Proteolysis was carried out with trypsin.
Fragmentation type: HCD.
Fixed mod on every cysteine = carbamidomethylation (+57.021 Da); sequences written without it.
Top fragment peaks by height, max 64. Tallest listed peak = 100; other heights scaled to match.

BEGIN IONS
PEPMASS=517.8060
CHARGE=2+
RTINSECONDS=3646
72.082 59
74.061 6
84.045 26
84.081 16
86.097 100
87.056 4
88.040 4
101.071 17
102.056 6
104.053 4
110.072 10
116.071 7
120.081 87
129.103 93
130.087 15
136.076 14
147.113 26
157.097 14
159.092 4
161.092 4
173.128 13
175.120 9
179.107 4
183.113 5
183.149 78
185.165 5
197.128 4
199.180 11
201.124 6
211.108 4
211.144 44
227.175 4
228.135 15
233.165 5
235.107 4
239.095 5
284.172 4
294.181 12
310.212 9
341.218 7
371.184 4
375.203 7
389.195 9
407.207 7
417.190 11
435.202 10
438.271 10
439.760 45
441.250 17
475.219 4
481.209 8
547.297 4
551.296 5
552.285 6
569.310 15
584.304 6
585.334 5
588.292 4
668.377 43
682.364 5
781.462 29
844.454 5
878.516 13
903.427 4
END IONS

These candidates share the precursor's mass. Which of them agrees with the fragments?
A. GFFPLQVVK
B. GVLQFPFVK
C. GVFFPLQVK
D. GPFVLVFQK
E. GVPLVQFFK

Selected: E, GVPLVQFFK. Totals of matched b and y ions: 1 for A, 4 for B, 4 for C, 1 for D and 9 for E.

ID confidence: 99%
Peaks accounted for:
147.113  y1
294.181  y2
441.250  y3
569.310  y4
668.377  y5
781.462  y6
878.516  y7
439.760  y7++
157.097  b2
130.087  y1-NH3
551.296  y4-H2O
552.285  y4-NH3
129.103  a2
183.149  int PL-CO
197.128  int VP
211.144  int PL
228.135  int VQ
310.212  int VPL
341.218  int LVQ
375.203  int VQF
438.271  int PLVQ
72.082  immonium V
84.045  immonium Q-NH3
84.081  immonium K-NH3
86.097  immonium L/I
101.071  immonium Q
120.081  immonium F